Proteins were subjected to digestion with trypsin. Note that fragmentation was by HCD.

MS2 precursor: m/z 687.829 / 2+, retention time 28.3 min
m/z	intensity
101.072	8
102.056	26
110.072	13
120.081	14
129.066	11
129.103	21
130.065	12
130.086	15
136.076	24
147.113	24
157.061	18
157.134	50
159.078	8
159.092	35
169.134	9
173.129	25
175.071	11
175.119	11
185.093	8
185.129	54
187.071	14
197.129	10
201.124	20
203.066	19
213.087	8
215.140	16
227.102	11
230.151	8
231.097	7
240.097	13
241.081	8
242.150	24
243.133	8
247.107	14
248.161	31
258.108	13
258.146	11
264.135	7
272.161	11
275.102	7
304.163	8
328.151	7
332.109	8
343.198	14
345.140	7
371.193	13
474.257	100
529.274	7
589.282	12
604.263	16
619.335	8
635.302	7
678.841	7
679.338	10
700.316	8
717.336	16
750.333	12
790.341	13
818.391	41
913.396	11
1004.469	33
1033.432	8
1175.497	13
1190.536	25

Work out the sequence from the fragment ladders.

The precursor m/z of 687.829 at charge 2+ translates to a neutral mass of 1373.643 Da.

y ladder (C-terminus first), start = water + proton (19.018):
y1 147.113: +128.095 = K
y2 248.161: +101.048 = T
y4 474.257: +226.096 = a gap that could be E + P
y5 589.282: +115.025 = D
y6 717.336: +128.054 = Q
y7 818.391: +101.055 = T
y8 1004.469: +186.078 = W
y ion 1190.536: +186.067 = a gap that could be W, or A + D, or E + G
Subtracting the last y ion from MH+: 184.11 = a gap that could be A + L/I

From the N-terminus, the b series, with one proton (1.007) as its origin:
b2 185.129: +184.122 = a gap that could be A + L/I
b3 242.150: +57.021 = G
b4 371.193: +129.043 = E

These steps get as far as <184.122>GEWTQD<226.096>TK, leaving the gaps open.

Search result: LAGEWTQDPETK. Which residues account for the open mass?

184.122 Da is LA, whose residues add up to 184.121.
226.096 Da is PE, whose residues add up to 226.095.
The whole peptide comes to 1373.646 Da, against 1373.643 measured.

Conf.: 99%
Interpreted peaks:
101.072 immonium Q
102.056 immonium E
129.066 AG internal
129.103 y1-H2O
130.086 y1-NH3
147.113 y1
157.134 a2
159.078 GE-CO internal
159.092 immonium W
185.093 DP-CO internal
185.129 b2
187.071 GE internal
213.087 DP internal
227.102 PE internal
230.151 y2-H2O
231.097 ET internal
240.097 AGE-H2O internal
242.150 b3
248.161 y2
258.108 AGE internal
328.151 PET internal
343.198 a4
345.140 TQD internal
371.193 b4
474.257 y4
589.282 y5
700.316 y6-NH3
717.336 y6
818.391 y7
1004.469 y8
1190.536 y10